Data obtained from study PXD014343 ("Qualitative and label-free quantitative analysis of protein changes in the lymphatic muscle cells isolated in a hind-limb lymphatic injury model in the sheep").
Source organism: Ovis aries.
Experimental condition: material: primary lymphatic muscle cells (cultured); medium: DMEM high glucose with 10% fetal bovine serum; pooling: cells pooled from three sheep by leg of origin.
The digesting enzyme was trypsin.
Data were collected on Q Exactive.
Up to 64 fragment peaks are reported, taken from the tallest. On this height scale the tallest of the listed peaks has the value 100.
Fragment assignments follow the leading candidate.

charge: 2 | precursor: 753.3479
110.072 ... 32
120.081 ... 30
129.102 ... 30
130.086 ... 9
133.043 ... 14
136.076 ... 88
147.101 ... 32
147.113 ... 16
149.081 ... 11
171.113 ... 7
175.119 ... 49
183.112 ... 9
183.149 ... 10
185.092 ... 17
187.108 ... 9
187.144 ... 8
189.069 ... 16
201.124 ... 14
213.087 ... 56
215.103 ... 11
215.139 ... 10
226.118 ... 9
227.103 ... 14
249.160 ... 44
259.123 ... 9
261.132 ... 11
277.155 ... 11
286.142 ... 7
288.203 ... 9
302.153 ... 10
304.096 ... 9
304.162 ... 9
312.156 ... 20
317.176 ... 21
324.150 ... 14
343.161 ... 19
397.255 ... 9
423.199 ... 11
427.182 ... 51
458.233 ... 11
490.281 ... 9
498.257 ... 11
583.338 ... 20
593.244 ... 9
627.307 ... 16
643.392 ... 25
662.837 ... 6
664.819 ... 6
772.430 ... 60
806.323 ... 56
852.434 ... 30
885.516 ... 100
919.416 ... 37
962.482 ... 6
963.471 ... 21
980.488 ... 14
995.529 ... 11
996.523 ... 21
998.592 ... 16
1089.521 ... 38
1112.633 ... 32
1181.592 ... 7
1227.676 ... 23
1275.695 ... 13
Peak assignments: 175.119 y1+, 304.162 y2+, 458.233 y4+, 806.323 y7+, 919.416 y8+, 1089.521 y10+, 189.069 b2+, 304.096 b3+, 133.043 immonium C(cam)
Candidate: GMDLGLLGMC[+57.0215]PGER (99%)
Mods: carbamidomethylation on C10
Elemental formula: C61H104N18O20S3
Theoretical neutral mass: 1504.6836 Da
Cleavages seen: 8 of 13
Residues whose order the peaks leave open: G1-M2, G5-L6, G8-C10, P11-G12